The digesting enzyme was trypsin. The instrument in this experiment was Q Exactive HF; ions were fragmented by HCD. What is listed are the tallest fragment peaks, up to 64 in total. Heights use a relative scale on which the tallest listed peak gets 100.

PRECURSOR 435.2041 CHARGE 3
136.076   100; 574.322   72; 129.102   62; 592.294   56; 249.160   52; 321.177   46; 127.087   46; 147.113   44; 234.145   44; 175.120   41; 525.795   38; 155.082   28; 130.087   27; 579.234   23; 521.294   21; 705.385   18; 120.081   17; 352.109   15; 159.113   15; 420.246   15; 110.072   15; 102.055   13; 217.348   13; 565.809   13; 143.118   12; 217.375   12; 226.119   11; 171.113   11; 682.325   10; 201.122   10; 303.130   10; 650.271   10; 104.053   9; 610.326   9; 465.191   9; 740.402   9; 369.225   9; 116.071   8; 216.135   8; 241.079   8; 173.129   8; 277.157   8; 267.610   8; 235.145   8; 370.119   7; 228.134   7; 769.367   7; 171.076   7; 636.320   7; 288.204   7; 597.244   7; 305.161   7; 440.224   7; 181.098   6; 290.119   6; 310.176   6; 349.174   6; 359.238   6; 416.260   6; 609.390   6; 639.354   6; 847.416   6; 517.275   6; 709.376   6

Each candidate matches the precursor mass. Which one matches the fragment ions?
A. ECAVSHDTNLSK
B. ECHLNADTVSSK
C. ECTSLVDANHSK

Final answer: B, ECHLNADTVSSK.

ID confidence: 0.99
Fragment assignments:
mz,ion
147.11,y1
234.15,y2
321.18,y3
420.25,y4
521.29,y5
636.32,y6
370.12,b3
597.24,b5
129.10,y1-18
130.09,y1-17
216.14,y2-18
352.11,b3-18
465.19,b4-18
579.23,b5-18
290.12,b5-18^2
650.27,b6-18
102.06,a1
110.07,Imm-H